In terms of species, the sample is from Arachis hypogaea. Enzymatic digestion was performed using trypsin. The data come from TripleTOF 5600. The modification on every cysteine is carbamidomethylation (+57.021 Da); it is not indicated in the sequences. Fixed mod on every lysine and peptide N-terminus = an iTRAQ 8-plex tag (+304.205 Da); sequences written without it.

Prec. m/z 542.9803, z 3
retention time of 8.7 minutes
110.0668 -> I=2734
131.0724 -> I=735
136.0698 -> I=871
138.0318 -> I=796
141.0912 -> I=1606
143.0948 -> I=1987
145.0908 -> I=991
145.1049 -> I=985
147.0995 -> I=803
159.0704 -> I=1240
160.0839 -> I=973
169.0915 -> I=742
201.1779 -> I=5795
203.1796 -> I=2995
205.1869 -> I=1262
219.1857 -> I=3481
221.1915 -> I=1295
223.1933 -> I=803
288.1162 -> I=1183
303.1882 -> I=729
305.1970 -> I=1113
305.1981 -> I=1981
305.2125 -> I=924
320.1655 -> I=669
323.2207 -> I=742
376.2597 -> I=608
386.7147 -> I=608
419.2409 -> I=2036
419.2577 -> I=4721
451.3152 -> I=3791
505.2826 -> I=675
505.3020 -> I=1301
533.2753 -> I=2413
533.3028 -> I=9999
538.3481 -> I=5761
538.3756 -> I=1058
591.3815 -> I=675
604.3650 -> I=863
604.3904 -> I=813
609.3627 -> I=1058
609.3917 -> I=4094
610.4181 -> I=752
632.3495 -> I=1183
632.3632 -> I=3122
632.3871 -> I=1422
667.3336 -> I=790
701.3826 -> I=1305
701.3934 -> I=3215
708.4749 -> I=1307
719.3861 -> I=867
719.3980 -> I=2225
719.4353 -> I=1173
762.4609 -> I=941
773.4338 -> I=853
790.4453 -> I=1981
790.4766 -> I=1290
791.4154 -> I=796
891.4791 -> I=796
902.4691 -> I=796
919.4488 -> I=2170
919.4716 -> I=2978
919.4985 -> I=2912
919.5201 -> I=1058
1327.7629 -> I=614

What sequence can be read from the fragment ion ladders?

Neutral mass 1625.919 Da (precursor m/z 542.9803, 3+).

The y series goes from the C-terminus, and its starting value is water plus a proton (19.018):
y1 451.3152: +432.2974 = K(+304.21)
y2 538.3481: +87.0329 = S
y3 609.3917: +71.0436 = A
Gap between the last y ion and the whole peptide (MH+): 1017.53 = a gap (residues unknown)

b series, read from the N-terminus, beginning at a proton (1.007):
b1 419.2577: +418.2504 = N with the terminal +304.21
b2 533.3028: +114.0451 = N
b3 632.3632: +99.0604 = V
b4 719.3980: +87.0348 = S
b5 790.4453: +71.0473 = A
b6 919.4716: +129.0263 = E

Between the cleavages of b 919.4716 and y 609.3917, by the precursor mass: 99.07 = V

The matched peptide is NNVSAEVASK, calculated mass 1625.920 Da.

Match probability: 99%
Fragment assignments: 451.32 [y1 +K]; 538.35 [y2 +S]; 609.39 [y3 +A]; 305.20 [y3(2+)]; 419.26 [b1 +N]; 533.30 [b2 +N]; 632.36 [b3 +V]; 719.40 [b4 +S]; 790.45 [b5 +A]; 919.47 [b6 +E]; 591.38 [y3-H2O]; 701.39 [b4-H2O]; 902.47 [b6-NH3]; 505.30 [a2]; 604.37 [a3]; 891.48 [a6]; 288.12 [int SAE]; 305.21 [whole tag]